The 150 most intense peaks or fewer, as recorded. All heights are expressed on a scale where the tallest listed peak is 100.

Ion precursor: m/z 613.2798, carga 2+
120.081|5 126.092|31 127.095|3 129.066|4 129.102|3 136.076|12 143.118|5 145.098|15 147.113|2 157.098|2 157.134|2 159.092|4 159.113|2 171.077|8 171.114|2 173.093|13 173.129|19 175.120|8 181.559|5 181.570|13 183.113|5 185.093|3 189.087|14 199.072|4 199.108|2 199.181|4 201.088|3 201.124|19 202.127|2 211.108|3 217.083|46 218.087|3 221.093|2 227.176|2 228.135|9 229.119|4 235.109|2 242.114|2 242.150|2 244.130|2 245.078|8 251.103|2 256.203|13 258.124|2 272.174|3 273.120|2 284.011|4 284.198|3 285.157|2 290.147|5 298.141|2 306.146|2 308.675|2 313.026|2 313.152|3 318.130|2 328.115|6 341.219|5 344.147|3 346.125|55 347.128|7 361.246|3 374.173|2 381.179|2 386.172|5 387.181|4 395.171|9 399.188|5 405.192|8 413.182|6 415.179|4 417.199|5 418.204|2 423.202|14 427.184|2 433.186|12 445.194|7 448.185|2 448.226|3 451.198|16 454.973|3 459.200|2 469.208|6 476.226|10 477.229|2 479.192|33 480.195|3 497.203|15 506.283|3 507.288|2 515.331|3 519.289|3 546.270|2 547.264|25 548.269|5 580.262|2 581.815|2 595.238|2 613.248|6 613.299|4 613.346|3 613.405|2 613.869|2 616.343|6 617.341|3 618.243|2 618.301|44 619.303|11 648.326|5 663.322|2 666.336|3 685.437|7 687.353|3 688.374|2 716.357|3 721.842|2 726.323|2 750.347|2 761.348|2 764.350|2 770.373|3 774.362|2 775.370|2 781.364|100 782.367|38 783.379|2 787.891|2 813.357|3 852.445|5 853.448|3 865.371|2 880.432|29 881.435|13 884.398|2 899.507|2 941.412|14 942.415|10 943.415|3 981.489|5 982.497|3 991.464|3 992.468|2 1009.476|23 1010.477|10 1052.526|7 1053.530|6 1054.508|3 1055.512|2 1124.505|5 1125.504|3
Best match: TDEVYAAWRD
Conf.: very strong, 99%
Lower-ranked matches: -
Chemical formula: C54H76N14O19 | Theoretical neutral mass: 1224.5411 Da | Error: +3.2 ppm | Cleavages seen: 8 of 9 | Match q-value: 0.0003 | Protein: tRNA N6-adenosine threonylcarbamoyltransferase (KAE1, P36132) | Protein positions: 377-386 | Species: Saccharomyces cerevisiae | Observed mass: 1224.545 Da | Order taken from the database: R9-D10
Annotated peaks: 136.08 -> imm(Y); 159.09 -> imm(W); 189.09 -> a(2); 199.07 -> b(2)-H2O; 201.12 -> int. EV-CO; 202.13 -> int. EV-CO 13C; 211.11 -> int. EV-H2O; 217.08 -> b(2); 218.09 -> b(2) 13C; 229.12 -> int. EV; 235.11 -> int. YA; 245.08 -> int. DE; 258.12 -> int. AW; 273.12 -> y(2)-NH3; 290.15 -> y(2); 306.15 -> int. YAA; 318.13 -> a(3); 328.12 -> b(3)-H2O; 344.15 -> int. DEV; 346.13 -> b(3); 347.13 -> b(3) 13C; 417.20 -> a(4); 418.20 -> a(4) 13C; 427.18 -> b(4)-H2O; 445.19 -> b(4); 459.20 -> y(3)-NH3; 476.23 -> y(3); 477.23 -> y(3) 13C; 547.26 -> y(4); 548.27 -> y(4) 13C; 618.30 -> y(5); 619.30 -> y(5) 13C; 781.36 -> y(6); 782.37 -> y(6) 13C; 880.43 -> y(7); 881.44 -> y(7) 13C; 991.46 -> y(8)-H2O; 992.47 -> y(8)-H2O 13C; 1009.48 -> y(8); 1010.48 -> y(8) 13C; 1124.51 -> y(9); 1125.50 -> y(9) 13C

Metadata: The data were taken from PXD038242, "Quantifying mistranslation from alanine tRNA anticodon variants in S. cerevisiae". The sample material stems from Saccharomyces cerevisiae. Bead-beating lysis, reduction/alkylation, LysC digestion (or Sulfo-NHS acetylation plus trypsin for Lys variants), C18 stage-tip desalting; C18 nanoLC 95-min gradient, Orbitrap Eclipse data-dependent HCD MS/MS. Proteins were proteolysed with trypsin. How were the spectra acquired? On Orbitrap Eclipse, using HCD.